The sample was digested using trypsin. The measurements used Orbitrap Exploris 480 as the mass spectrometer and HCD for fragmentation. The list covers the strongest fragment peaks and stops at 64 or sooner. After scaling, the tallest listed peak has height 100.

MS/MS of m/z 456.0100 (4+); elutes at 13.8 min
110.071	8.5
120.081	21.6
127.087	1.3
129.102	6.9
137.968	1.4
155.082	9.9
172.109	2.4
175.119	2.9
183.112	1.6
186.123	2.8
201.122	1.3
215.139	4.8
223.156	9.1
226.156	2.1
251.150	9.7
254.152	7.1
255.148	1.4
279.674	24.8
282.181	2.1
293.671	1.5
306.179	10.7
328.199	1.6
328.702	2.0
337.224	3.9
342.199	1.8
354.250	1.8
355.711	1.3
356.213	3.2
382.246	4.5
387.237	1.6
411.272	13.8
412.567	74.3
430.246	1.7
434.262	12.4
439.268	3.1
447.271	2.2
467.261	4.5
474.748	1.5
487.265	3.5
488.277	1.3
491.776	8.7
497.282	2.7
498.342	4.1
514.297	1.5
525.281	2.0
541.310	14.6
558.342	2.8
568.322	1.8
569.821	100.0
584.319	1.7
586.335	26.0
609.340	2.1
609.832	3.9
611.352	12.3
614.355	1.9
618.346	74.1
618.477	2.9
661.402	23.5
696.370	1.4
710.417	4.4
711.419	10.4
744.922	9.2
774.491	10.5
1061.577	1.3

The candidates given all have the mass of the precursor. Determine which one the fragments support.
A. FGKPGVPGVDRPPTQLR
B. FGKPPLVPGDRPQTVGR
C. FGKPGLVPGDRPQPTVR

The answer is A.

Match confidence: high
Peaks accounted for:
- immonium F, 120.081
- int(PG-CO), 127.087
- int(PG), 155.082
- y1, 175.119
- int(GK), 186.123
- int(KP), 226.156
- int(PGV), 254.152
- b6(2+), 293.671
- b7(2+), 342.199
- y6(2+), 356.213
- int(KPGV), 382.246
- y11(3+), 412.567
- b4, 430.246
- y7(2+), 434.262
- b5, 487.265
- y8(2+), 491.776
- int(PGVDR), 525.281
- y9(2+), 541.310
- a6, 558.342
- b6-H2O, 568.322
- y10(2+), 569.821
- b6, 586.335
- y11-H2O(2+), 609.340
- y11-NH3(2+), 609.832
- y11(2+), 618.346
- y6, 711.419
- y14(2+), 744.922